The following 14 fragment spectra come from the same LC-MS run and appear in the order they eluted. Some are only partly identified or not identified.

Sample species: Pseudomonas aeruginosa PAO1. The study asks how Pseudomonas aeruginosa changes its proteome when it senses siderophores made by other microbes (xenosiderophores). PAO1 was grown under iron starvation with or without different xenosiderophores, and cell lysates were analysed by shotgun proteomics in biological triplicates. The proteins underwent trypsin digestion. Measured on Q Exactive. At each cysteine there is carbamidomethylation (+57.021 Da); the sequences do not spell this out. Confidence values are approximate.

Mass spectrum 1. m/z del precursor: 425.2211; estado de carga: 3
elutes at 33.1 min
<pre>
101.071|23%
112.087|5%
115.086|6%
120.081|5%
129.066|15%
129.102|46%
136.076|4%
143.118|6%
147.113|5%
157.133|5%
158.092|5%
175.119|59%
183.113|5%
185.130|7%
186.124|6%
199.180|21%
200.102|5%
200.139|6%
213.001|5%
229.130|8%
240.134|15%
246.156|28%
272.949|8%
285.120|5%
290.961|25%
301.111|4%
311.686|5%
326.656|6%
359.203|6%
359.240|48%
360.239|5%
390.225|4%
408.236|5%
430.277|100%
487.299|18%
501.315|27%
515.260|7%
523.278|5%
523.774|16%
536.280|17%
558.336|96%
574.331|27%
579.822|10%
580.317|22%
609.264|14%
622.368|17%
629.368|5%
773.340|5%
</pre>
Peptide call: EKQGDSAGAALAR (secure, 99%)
Bonds covered: 7 of 12
Ions assigned:
<pre>
101.071|23% <Imm-Q>
112.087|5% <Imm-R-NH3>
115.086|6% <unknown>
120.081|5% <unknown>
129.066|15% <internal AG>
129.102|46% <unknown>
136.076|4% <unknown>
143.118|6% <unknown>
147.113|5% <unknown>
157.133|5% <internal AL-CO>
158.092|5% <y1-NH3>
175.119|59% <y1>
183.113|5% <unknown>
185.130|7% <internal AL>
186.124|6% <unknown>
199.180|21% <unknown>
200.102|5% <internal AGA>
200.139|6% <unknown>
213.001|5% <unknown>
229.130|8% <y2-NH3>
240.134|15% <b2-H2O>
246.156|28% <y2>
272.949|8% <unknown>
285.120|5% <unknown>
290.961|25% <unknown>
301.111|4% <unknown>
311.686|5% <unknown>
326.656|6% <unknown>
359.203|6% <unknown>
359.240|48% <y3>
360.239|5% <unknown>
390.225|4% <unknown>
408.236|5% <unknown>
430.277|100% <y4>
487.299|18% <unknown>
501.315|27% <y5>
515.260|7% <unknown>
523.278|5% <unknown>
523.774|16% <unknown>
536.280|17% <unknown>
558.336|96% <y6>
574.331|27% <unknown>
579.822|10% <unknown>
580.317|22% <unknown>
609.264|14% <unknown>
622.368|17% <unknown>
629.368|5% <y7>
773.340|5% <b8>
</pre>

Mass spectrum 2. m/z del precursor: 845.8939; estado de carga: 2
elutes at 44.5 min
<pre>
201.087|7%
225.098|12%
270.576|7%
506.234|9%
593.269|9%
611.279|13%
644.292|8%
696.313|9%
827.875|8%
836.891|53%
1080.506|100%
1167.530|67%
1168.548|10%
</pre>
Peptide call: EAVSHSPSAFNSQSSR (probable, 90%)
Bonds covered: 4 of 15
Ions assigned:
<pre>
201.087|7% <b2>
225.098|12% <internal SH>
270.576|7% <unknown>
506.234|9% <b5-H2O>
593.269|9% <b6-H2O>
611.279|13% <b6>
644.292|8% <y12-NH3²⁺>
696.313|9% <y13²⁺>
827.875|8% <unknown>
836.891|53% <prec-H2O²⁺>
1080.506|100% <y10>
1167.530|67% <y11>
1168.548|10% <unknown>
</pre>

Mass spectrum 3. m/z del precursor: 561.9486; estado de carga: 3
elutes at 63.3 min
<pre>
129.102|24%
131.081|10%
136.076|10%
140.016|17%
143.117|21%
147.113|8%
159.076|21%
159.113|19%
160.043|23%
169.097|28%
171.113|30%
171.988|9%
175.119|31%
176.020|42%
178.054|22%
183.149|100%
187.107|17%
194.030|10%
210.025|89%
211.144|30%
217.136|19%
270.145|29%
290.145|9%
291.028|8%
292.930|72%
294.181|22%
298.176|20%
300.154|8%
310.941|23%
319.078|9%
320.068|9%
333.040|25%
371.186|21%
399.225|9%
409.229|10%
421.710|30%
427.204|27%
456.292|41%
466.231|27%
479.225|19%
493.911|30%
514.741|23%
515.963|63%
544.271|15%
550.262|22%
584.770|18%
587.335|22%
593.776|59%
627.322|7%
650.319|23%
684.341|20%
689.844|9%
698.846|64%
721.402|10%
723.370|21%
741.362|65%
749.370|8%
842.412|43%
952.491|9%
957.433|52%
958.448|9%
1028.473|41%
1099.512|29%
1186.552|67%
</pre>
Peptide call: VSTPISAADTGGSLHDR (secure, 99%)
Bonds covered: 14 of 16
Ions assigned:
<pre>
129.102|24% <unknown>
131.081|10% <internal SA-CO>
136.076|10% <unknown>
140.016|17% <unknown>
143.117|21% <unknown>
147.113|8% <unknown>
159.076|21% <internal SA>
159.113|19% <a2>
160.043|23% <unknown>
169.097|28% <b2-H2O>
171.113|30% <unknown>
171.988|9% <unknown>
175.119|31% <y1>
176.020|42% <unknown>
178.054|22% <unknown>
183.149|100% <internal PI-CO>
187.107|17% <b2>
194.030|10% <unknown>
210.025|89% <unknown>
211.144|30% <internal PI>
217.136|19% <unknown>
270.145|29% <b3-H2O>
290.145|9% <y2>
291.028|8% <unknown>
292.930|72% <unknown>
294.181|22% <unknown>
298.176|20% <internal PIS>
300.154|8% <unknown>
310.941|23% <unknown>
319.078|9% <unknown>
320.068|9% <unknown>
333.040|25% <unknown>
371.186|21% <y7²⁺>
399.225|9% <internal STPI>
409.229|10% <unknown>
421.710|30% <y8²⁺>
427.204|27% <y3>
456.292|41% <unknown>
466.231|27% <y14³⁺>
479.225|19% <y9²⁺>
493.911|30% <unknown>
514.741|23% <y10²⁺>
515.963|63% <unknown>
544.271|15% <unknown>
550.262|22% <y11²⁺>
584.770|18% <y12-H2O²⁺>
587.335|22% <unknown>
593.776|59% <y12²⁺>
627.322|7% <y5>
650.319|23% <y13²⁺>
684.341|20% <y6>
689.844|9% <y14-H2O²⁺>
698.846|64% <y14²⁺>
721.402|10% <unknown>
723.370|21% <unknown>
741.362|65% <y7>
749.370|8% <y15²⁺>
842.412|43% <unknown>
952.491|9% <unknown>
957.433|52% <y9>
958.448|9% <unknown>
1028.473|41% <y10>
1099.512|29% <y11>
1186.552|67% <y12>
</pre>

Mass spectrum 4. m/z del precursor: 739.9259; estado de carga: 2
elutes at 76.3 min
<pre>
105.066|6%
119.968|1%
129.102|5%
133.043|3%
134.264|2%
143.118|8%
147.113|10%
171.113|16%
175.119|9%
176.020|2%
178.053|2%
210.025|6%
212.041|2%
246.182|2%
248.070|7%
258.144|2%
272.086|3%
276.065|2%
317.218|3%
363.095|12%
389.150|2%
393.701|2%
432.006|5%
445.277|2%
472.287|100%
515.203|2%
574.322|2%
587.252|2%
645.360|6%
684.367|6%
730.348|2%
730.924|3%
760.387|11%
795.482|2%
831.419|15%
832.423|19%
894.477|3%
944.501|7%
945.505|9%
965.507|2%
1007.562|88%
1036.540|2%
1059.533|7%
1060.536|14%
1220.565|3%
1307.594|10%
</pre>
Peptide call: LALQAAARPDPLSR (uncertain, 60%)
Ions assigned:
<pre>
105.066|6% <unknown>
119.968|1% <unknown>
129.102|5% <unknown>
133.043|3% <unknown>
134.264|2% <unknown>
143.118|8% <unknown>
147.113|10% <unknown>
171.113|16% <unknown>
175.119|9% <y1>
176.020|2% <unknown>
178.053|2% <unknown>
210.025|6% <unknown>
212.041|2% <unknown>
246.182|2% <unknown>
248.070|7% <unknown>
258.144|2% <unknown>
272.086|3% <unknown>
276.065|2% <unknown>
317.218|3% <unknown>
363.095|12% <unknown>
389.150|2% <unknown>
393.701|2% <unknown>
432.006|5% <unknown>
445.277|2% <unknown>
472.287|100% <y4>
515.203|2% <unknown>
574.322|2% <unknown>
587.252|2% <unknown>
645.360|6% <unknown>
684.367|6% <y6>
730.348|2% <unknown>
730.924|3% <prec-H2O²⁺>
760.387|11% <unknown>
795.482|2% <b8>
831.419|15% <unknown>
832.423|19% <unknown>
894.477|3% <y8-NH3>
944.501|7% <unknown>
945.505|9% <unknown>
965.507|2% <y9-NH3>
1007.562|88% <b10>
1036.540|2% <unknown>
1059.533|7% <unknown>
1060.536|14% <unknown>
1220.565|3% <unknown>
1307.594|10% <unknown>
</pre>
Likely co-fragmented peptide: VASCDLADAEQAVK [z=2] - 147.113 [y1], 171.113 [b2], 246.182 [y2], 258.144 [b3], 317.218 [y3], 445.277 [y4], 574.322 [y5], 645.360 [y6], 760.387 [y7], 831.419 [y8], 944.501 [y9], 1059.533 [y10]

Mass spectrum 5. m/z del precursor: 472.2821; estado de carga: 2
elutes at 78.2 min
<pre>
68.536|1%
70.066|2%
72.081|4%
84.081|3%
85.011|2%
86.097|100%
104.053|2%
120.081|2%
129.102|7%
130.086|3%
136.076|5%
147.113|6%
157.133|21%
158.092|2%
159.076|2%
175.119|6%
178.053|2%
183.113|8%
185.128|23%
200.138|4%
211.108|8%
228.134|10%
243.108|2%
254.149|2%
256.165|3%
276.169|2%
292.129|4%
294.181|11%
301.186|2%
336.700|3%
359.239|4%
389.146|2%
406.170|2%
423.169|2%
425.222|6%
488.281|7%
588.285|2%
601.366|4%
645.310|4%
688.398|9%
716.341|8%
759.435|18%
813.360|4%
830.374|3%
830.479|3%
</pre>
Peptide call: LAASLEALR (secure, 99%)
Bonds covered: 7 of 8
Ions assigned:
<pre>
68.536|1% <unknown>
70.066|2% <unknown>
72.081|4% <unknown>
84.081|3% <unknown>
85.011|2% <unknown>
86.097|100% <Imm-L/I>
104.053|2% <unknown>
120.081|2% <unknown>
129.102|7% <unknown>
130.086|3% <unknown>
136.076|5% <unknown>
147.113|6% <unknown>
157.133|21% <a2>
158.092|2% <y1-NH3>
159.076|2% <internal AS>
175.119|6% <y1>
178.053|2% <unknown>
183.113|8% <unknown>
185.128|23% <b2>
200.138|4% <unknown>
211.108|8% <unknown>
228.134|10% <unknown>
243.108|2% <unknown>
254.149|2% <unknown>
256.165|3% <b3>
276.169|2% <unknown>
292.129|4% <unknown>
294.181|11% <unknown>
301.186|2% <y5²⁺>
336.700|3% <unknown>
359.239|4% <y3>
389.146|2% <unknown>
406.170|2% <unknown>
423.169|2% <unknown>
425.222|6% <unknown>
488.281|7% <y4>
588.285|2% <unknown>
601.366|4% <y5>
645.310|4% <unknown>
688.398|9% <y6>
716.341|8% <unknown>
759.435|18% <y7>
813.360|4% <unknown>
830.374|3% <unknown>
830.479|3% <y8>
</pre>
Likely co-fragmented peptide: LNAGYMFK [z=2] - 147.113 [y1], 228.134 [b2], 294.181 [y2], 425.222 [y3], 588.285 [y4], 645.310 [y5], 716.341 [y6]

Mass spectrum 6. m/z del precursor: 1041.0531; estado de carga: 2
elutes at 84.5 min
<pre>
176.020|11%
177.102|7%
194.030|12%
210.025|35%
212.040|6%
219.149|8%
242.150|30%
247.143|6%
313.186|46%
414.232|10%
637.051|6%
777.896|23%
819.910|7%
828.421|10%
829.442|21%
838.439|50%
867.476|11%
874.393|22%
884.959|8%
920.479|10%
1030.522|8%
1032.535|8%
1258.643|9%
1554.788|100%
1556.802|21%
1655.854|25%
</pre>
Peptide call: LQALTPAQLDEAQRQAEAK (probable, 90%)
Bonds covered: 6 of 18
Ions assigned:
<pre>
176.020|11% <unknown>
177.102|7% <unknown>
194.030|12% <unknown>
210.025|35% <unknown>
212.040|6% <unknown>
219.149|8% <unknown>
242.150|30% <b2>
247.143|6% <unknown>
313.186|46% <b3>
414.232|10% <internal QALT>
637.051|6% <unknown>
777.896|23% <y14²⁺>
819.910|7% <y15-NH3²⁺>
828.421|10% <y15²⁺>
829.442|21% <unknown>
838.439|50% <unknown>
867.476|11% <unknown>
874.393|22% <unknown>
884.959|8% <y16²⁺>
920.479|10% <y17²⁺>
1030.522|8% <y9>
1032.535|8% <prec-NH3²⁺>
1258.643|9% <y11>
1554.788|100% <y14>
1556.802|21% <unknown>
1655.854|25% <unknown>
</pre>

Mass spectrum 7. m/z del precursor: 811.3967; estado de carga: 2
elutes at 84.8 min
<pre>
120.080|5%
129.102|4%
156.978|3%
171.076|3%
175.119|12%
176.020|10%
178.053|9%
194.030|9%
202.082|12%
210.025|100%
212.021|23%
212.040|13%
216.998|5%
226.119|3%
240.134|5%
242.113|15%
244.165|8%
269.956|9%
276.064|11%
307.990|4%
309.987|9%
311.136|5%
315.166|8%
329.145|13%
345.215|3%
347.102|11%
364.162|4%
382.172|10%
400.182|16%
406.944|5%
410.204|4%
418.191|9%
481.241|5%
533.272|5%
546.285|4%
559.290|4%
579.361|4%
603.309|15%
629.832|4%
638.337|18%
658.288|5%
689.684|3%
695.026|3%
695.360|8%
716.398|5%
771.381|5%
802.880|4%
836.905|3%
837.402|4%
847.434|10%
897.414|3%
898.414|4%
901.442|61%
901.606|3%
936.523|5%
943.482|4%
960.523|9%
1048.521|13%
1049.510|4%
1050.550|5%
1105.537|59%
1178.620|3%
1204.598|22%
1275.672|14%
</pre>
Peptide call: ASTSAVGFPAAEGMTPK (probable, 90%)
Bonds covered: 7 of 16
Ions assigned:
<pre>
120.080|5% <Imm-F>
129.102|4% <y1-H2O>
156.978|3% <unknown>
171.076|3% <unknown>
175.119|12% <unknown>
176.020|10% <unknown>
178.053|9% <unknown>
194.030|9% <unknown>
202.082|12% <unknown>
210.025|100% <unknown>
212.021|23% <unknown>
212.040|13% <unknown>
216.998|5% <unknown>
226.119|3% <unknown>
240.134|5% <internal PAA>
242.113|15% <b3-H2O>
244.165|8% <y2>
269.956|9% <unknown>
276.064|11% <unknown>
307.990|4% <unknown>
309.987|9% <unknown>
311.136|5% <unknown>
315.166|8% <internal SAVG>
329.145|13% <b4-H2O>
345.215|3% <y3>
347.102|11% <unknown>
364.162|4% <unknown>
382.172|10% <unknown>
400.182|16% <b5-H2O>
406.944|5% <unknown>
410.204|4% <unknown>
418.191|9% <b5>
481.241|5% <unknown>
533.272|5% <y5>
546.285|4% <unknown>
559.290|4% <unknown>
579.361|4% <unknown>
603.309|15% <unknown>
629.832|4% <unknown>
638.337|18% <unknown>
658.288|5% <unknown>
689.684|3% <unknown>
695.026|3% <unknown>
695.360|8% <unknown>
716.398|5% <unknown>
771.381|5% <unknown>
802.880|4% <prec-NH3²⁺>
836.905|3% <unknown>
837.402|4% <unknown>
847.434|10% <unknown>
897.414|3% <unknown>
898.414|4% <unknown>
901.442|61% <y9>
901.606|3% <unknown>
936.523|5% <unknown>
943.482|4% <unknown>
960.523|9% <unknown>
1048.521|13% <y10>
1049.510|4% <unknown>
1050.550|5% <unknown>
1105.537|59% <y11>
1178.620|3% <unknown>
1204.598|22% <y12>
1275.672|14% <unknown>
</pre>

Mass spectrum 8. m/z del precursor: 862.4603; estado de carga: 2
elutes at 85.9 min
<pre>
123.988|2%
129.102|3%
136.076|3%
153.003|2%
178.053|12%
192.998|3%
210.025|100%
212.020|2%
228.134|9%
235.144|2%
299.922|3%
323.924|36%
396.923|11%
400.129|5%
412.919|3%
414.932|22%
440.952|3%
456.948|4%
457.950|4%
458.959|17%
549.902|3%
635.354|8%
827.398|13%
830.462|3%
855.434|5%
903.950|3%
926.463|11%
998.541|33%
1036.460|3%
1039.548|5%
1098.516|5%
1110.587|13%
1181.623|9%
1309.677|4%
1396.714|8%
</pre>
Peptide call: WITGRALVLDGGHTVE (probable, 90%)
Bonds covered: 4 of 15
Ions assigned:
<pre>
123.988|2% <unknown>
129.102|3% <unknown>
136.076|3% <unknown>
153.003|2% <unknown>
178.053|12% <unknown>
192.998|3% <unknown>
210.025|100% <unknown>
212.020|2% <unknown>
228.134|9% <unknown>
235.144|2% <unknown>
299.922|3% <unknown>
323.924|36% <unknown>
396.923|11% <unknown>
400.129|5% <unknown>
412.919|3% <unknown>
414.932|22% <unknown>
440.952|3% <unknown>
456.948|4% <unknown>
457.950|4% <unknown>
458.959|17% <unknown>
549.902|3% <unknown>
635.354|8% <unknown>
827.398|13% <y8>
830.462|3% <unknown>
855.434|5% <unknown>
903.950|3% <unknown>
926.463|11% <y9>
998.541|33% <unknown>
1036.460|3% <unknown>
1039.548|5% <y10>
1098.516|5% <unknown>
1110.587|13% <y11>
1181.623|9% <unknown>
1309.677|4% <unknown>
1396.714|8% <unknown>
</pre>

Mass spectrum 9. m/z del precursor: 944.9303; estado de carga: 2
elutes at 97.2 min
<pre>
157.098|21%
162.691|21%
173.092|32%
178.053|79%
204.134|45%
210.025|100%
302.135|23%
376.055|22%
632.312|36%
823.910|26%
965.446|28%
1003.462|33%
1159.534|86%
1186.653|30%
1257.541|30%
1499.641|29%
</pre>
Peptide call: TAEADELGHFADQGGWGK (probable, 90%)
Bonds covered: 7 of 17
Ions assigned:
<pre>
157.098|21% <unknown>
162.691|21% <unknown>
173.092|32% <b2>
178.053|79% <unknown>
204.134|45% <y2>
210.025|100% <unknown>
302.135|23% <b3>
376.055|22% <unknown>
632.312|36% <y6>
823.910|26% <unknown>
965.446|28% <y9>
1003.462|33% <unknown>
1159.534|86% <y11>
1186.653|30% <unknown>
1257.541|30% <b12>
1499.641|29% <b15>
</pre>

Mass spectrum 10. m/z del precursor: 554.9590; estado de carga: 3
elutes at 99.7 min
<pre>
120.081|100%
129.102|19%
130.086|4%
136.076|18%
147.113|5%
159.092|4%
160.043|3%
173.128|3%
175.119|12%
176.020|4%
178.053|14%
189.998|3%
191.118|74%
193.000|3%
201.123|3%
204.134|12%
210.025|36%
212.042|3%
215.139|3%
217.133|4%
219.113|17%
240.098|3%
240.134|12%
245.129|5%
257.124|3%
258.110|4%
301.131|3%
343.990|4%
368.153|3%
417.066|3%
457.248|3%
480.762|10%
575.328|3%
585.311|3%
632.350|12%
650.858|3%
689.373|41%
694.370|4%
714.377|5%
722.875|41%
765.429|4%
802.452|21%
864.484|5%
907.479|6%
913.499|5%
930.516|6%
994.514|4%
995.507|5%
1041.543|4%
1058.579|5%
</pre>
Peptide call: AFGSLEQQLGGGWKGK (secure, 99%)
Bonds covered: 11 of 15
Ions assigned:
<pre>
120.081|100% <Imm-F>
129.102|19% <y1-H2O>
130.086|4% <y1-NH3>
136.076|18% <unknown>
147.113|5% <y1>
159.092|4% <Imm-W>
160.043|3% <unknown>
173.128|3% <internal SL-CO>
175.119|12% <unknown>
176.020|4% <unknown>
178.053|14% <unknown>
189.998|3% <unknown>
191.118|74% <a2>
193.000|3% <unknown>
201.123|3% <internal SL>
204.134|12% <y2>
210.025|36% <unknown>
212.042|3% <unknown>
215.139|3% <unknown>
217.133|4% <unknown>
219.113|17% <b2>
240.098|3% <internal EQ-H2O>
240.134|12% <unknown>
245.129|5% <unknown>
257.124|3% <internal QQ>
258.110|4% <internal EQ>
301.131|3% <internal GGW>
343.990|4% <unknown>
368.153|3% <unknown>
417.066|3% <unknown>
457.248|3% <y9-NH3²⁺>
480.762|10% <unknown>
575.328|3% <y5>
585.311|3% <y11-H2O²⁺>
632.350|12% <y6>
650.858|3% <y12²⁺>
689.373|41% <y7>
694.370|4% <y13²⁺>
714.377|5% <unknown>
722.875|41% <y14²⁺>
765.429|4% <unknown>
802.452|21% <y8>
864.484|5% <unknown>
907.479|6% <unknown>
913.499|5% <unknown>
930.516|6% <y9>
994.514|4% <unknown>
995.507|5% <unknown>
1041.543|4% <y10-NH3>
1058.579|5% <y10>
</pre>

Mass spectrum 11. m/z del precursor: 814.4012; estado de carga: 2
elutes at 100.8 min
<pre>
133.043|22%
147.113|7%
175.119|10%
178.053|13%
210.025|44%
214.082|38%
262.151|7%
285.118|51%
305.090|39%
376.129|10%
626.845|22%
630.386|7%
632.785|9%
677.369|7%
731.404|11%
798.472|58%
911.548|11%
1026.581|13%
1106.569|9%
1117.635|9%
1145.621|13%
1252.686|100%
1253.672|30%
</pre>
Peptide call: SGCAPEDLPALAEAVK (probable, 90%)
Bonds covered: 7 of 15
Ions assigned:
<pre>
133.043|22% <Imm-C(cam)>
147.113|7% <y1>
175.119|10% <unknown>
178.053|13% <unknown>
210.025|44% <unknown>
214.082|38% <unknown>
262.151|7% <unknown>
285.118|51% <unknown>
305.090|39% <b3>
376.129|10% <b4>
626.845|22% <y12²⁺>
630.386|7% <y6>
632.785|9% <unknown>
677.369|7% <unknown>
731.404|11% <unknown>
798.472|58% <y8>
911.548|11% <y9>
1026.581|13% <y10>
1106.569|9% <unknown>
1117.635|9% <unknown>
1145.621|13% <unknown>
1252.686|100% <y12>
1253.672|30% <unknown>
</pre>

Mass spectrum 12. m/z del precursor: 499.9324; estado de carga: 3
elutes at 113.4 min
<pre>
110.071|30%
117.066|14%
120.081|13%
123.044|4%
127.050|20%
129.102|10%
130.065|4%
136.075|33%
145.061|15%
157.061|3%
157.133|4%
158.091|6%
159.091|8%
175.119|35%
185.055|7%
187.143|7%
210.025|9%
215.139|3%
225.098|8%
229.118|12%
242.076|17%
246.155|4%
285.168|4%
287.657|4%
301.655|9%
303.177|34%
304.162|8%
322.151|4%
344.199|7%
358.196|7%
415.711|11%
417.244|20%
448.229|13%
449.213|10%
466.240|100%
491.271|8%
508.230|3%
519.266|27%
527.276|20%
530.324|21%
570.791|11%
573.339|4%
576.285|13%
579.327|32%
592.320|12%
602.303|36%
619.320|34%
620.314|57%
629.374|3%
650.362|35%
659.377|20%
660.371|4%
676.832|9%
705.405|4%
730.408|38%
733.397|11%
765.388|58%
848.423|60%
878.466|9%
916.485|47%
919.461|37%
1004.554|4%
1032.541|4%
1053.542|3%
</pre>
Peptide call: RGAYATLDALYGAR (secure, 99%)
Bonds covered: 11 of 13
Ions assigned:
<pre>
110.071|30% <unknown>
117.066|14% <unknown>
120.081|13% <unknown>
123.044|4% <unknown>
127.050|20% <unknown>
129.102|10% <unknown>
130.065|4% <unknown>
136.075|33% <Imm-Y>
145.061|15% <unknown>
157.061|3% <unknown>
157.133|4% <unknown>
158.091|6% <y1-NH3>
159.091|8% <unknown>
175.119|35% <y1>
185.055|7% <unknown>
187.143|7% <internal TL-CO>
210.025|9% <unknown>
215.139|3% <internal TL>
225.098|8% <unknown>
229.118|12% <internal LD>
242.076|17% <unknown>
246.155|4% <y2>
285.168|4% <b3>
287.657|4% <unknown>
301.655|9% <b6-H2O²⁺>
303.177|34% <y3>
304.162|8% <unknown>
322.151|4% <unknown>
344.199|7% <unknown>
358.196|7% <b7-H2O²⁺>
415.711|11% <b8-H2O²⁺>
417.244|20% <unknown>
448.229|13% <b4>
449.213|10% <y4-NH3>
466.240|100% <y4>
491.271|8% <a5>
508.230|3% <unknown>
519.266|27% <b5>
527.276|20% <unknown>
530.324|21% <unknown>
570.791|11% <unknown>
573.339|4% <unknown>
576.285|13% <unknown>
579.327|32% <y5>
592.320|12% <a6>
602.303|36% <b6-H2O>
619.320|34% <unknown>
620.314|57% <b6>
629.374|3% <unknown>
650.362|35% <y6>
659.377|20% <unknown>
660.371|4% <unknown>
676.832|9% <unknown>
705.405|4% <a7>
730.408|38% <unknown>
733.397|11% <b7>
765.388|58% <y7>
848.423|60% <b8>
878.466|9% <y8>
916.485|47% <unknown>
919.461|37% <b9>
1004.554|4% <a10>
1032.541|4% <b10>
1053.542|3% <unknown>
</pre>
Likely co-fragmented peptide: GSDPSHWAELLER [z=3] - 145.061 [b2], 304.162 [y2], 417.244 [y3], 730.408 [y6], 916.485 [y7], 1053.542 [y8]

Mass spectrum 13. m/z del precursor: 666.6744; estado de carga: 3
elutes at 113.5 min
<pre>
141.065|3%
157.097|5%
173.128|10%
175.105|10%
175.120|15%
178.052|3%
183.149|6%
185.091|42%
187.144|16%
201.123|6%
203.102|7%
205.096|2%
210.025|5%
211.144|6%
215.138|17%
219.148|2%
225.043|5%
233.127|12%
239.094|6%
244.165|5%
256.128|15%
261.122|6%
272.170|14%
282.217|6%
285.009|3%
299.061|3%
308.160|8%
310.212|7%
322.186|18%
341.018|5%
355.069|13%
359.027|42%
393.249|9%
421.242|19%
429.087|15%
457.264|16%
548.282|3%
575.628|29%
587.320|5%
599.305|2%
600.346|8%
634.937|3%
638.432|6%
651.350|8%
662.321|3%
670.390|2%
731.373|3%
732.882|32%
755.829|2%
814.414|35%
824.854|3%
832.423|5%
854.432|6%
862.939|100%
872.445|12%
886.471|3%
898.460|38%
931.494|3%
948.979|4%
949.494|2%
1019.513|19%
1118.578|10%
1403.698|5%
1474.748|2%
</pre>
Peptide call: TTAPYYQEILRNPEFR (secure, 99%)
Bonds covered: 11 of 15
Ions assigned:
<pre>
141.065|3% <unknown>
157.097|5% <unknown>
173.128|10% <unknown>
175.105|10% <a2>
175.120|15% <y1>
178.052|3% <unknown>
183.149|6% <unknown>
185.091|42% <b2-H2O>
187.144|16% <unknown>
201.123|6% <unknown>
203.102|7% <b2>
205.096|2% <unknown>
210.025|5% <unknown>
211.144|6% <unknown>
215.138|17% <unknown>
219.148|2% <unknown>
225.043|5% <unknown>
233.127|12% <internal PY-CO>
239.094|6% <unknown>
244.165|5% <unknown>
256.128|15% <b3-H2O>
261.122|6% <internal PY>
272.170|14% <unknown>
282.217|6% <unknown>
285.009|3% <unknown>
299.061|3% <unknown>
308.160|8% <unknown>
310.212|7% <unknown>
322.186|18% <y2>
341.018|5% <unknown>
355.069|13% <unknown>
359.027|42% <unknown>
393.249|9% <unknown>
421.242|19% <unknown>
429.087|15% <unknown>
457.264|16% <unknown>
548.282|3% <y4>
575.628|29% <y13³⁺>
587.320|5% <y9²⁺>
599.305|2% <y14³⁺>
600.346|8% <unknown>
634.937|3% <unknown>
638.432|6% <unknown>
651.350|8% <y10²⁺>
662.321|3% <y5>
670.390|2% <unknown>
731.373|3% <unknown>
732.882|32% <y11²⁺>
755.829|2% <unknown>
814.414|35% <y12²⁺>
824.854|3% <unknown>
832.423|5% <unknown>
854.432|6% <y13-NH3²⁺>
862.939|100% <y13²⁺>
872.445|12% <unknown>
886.471|3% <unknown>
898.460|38% <y14²⁺>
931.494|3% <unknown>
948.979|4% <y15²⁺>
949.494|2% <unknown>
1019.513|19% <unknown>
1118.578|10% <unknown>
1403.698|5% <unknown>
1474.748|2% <unknown>
</pre>

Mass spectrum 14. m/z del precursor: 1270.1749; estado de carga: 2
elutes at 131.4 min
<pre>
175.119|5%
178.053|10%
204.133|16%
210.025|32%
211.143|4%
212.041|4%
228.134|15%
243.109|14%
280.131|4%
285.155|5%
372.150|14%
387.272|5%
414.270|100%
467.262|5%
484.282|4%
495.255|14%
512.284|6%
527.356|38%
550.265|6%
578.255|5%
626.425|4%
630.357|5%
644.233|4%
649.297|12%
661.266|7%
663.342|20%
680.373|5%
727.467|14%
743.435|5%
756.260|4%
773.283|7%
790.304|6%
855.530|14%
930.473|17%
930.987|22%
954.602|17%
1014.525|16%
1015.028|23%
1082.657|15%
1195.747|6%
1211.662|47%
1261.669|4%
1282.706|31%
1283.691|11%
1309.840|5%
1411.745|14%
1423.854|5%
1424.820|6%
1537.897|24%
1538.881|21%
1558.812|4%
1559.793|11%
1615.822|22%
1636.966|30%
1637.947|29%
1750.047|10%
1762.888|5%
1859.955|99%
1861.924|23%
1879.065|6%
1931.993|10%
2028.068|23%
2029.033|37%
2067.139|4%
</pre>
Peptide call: NQETGMEIVNDLLQVQTVLPIGK (secure, 99%)
Bonds covered: 17 of 22
Ions assigned:
<pre>
175.119|5% <unknown>
178.053|10% <unknown>
204.133|16% <y2>
210.025|32% <unknown>
211.143|4% <unknown>
212.041|4% <unknown>
228.134|15% <unknown>
243.109|14% <b2>
280.131|4% <unknown>
285.155|5% <unknown>
372.150|14% <b3>
387.272|5% <unknown>
414.270|100% <y4>
467.262|5% <unknown>
484.282|4% <unknown>
495.255|14% <unknown>
512.284|6% <unknown>
527.356|38% <y5>
550.265|6% <unknown>
578.255|5% <unknown>
626.425|4% <y6>
630.357|5% <unknown>
644.233|4% <b6-NH3>
649.297|12% <unknown>
661.266|7% <b6>
663.342|20% <unknown>
680.373|5% <unknown>
727.467|14% <y7>
743.435|5% <unknown>
756.260|4% <unknown>
773.283|7% <b7-NH3>
790.304|6% <b7>
855.530|14% <y8>
930.473|17% <unknown>
930.987|22% <unknown>
954.602|17% <y9>
1014.525|16% <unknown>
1015.028|23% <unknown>
1082.657|15% <y10>
1195.747|6% <y11>
1211.662|47% <unknown>
1261.669|4% <prec-NH3²⁺>
1282.706|31% <unknown>
1283.691|11% <unknown>
1309.840|5% <unknown>
1411.745|14% <unknown>
1423.854|5% <y13>
1424.820|6% <unknown>
1537.897|24% <y14>
1538.881|21% <unknown>
1558.812|4% <unknown>
1559.793|11% <unknown>
1615.822|22% <unknown>
1636.966|30% <y15>
1637.947|29% <unknown>
1750.047|10% <y16>
1762.888|5% <unknown>
1859.955|99% <unknown>
1861.924|23% <unknown>
1879.065|6% <unknown>
1931.993|10% <unknown>
2028.068|23% <unknown>
2029.033|37% <unknown>
2067.139|4% <y19>
</pre>
Likely co-fragmented peptide: LNIGNPAPFGFEAPEEILQDVIR [z=2] - 175.119 [y1], 228.134 [b2], 387.272 [y3], 512.284 [b5], 630.357 [y5], 680.373 [b7], 1211.662 [y10], 1282.706 [y11], 1411.745 [y12], 1558.812 [y13], 1859.955 [y16]